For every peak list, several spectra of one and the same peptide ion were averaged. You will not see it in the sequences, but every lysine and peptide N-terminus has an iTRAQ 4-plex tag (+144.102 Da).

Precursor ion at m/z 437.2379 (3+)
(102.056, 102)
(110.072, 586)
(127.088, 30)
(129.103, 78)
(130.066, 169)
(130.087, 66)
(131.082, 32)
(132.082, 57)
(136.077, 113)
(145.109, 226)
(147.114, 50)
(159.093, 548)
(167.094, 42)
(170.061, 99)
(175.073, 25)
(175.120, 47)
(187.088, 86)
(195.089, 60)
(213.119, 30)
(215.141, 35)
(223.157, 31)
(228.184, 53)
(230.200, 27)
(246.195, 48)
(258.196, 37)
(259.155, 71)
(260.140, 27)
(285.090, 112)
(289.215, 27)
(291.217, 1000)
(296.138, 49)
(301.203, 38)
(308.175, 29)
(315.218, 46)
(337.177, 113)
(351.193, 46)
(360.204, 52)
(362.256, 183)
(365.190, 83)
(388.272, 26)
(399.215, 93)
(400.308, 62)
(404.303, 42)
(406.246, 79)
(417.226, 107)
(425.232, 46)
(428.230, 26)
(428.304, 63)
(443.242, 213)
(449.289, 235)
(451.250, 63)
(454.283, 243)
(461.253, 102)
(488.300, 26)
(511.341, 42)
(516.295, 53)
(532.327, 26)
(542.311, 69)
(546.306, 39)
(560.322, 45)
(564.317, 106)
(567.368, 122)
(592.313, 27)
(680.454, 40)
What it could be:
#1 NTTVWDSAK - near certain
Cleavages seen: 8 of 8
Order taken from the database: none
What each peak is:
291.217	y1
362.256	y2
449.289	y3
564.317	y4
351.193	y8+++
259.155	b1
360.204	b2
461.253	b3
560.322	b4
546.306	y4-H2O
443.242	b3-H2O
542.311	b4-H2O
532.327	a4
159.093	imm W
145.109	whole tag

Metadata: The material is from Plasmodium falciparum. Fragment ions were generated by HCD.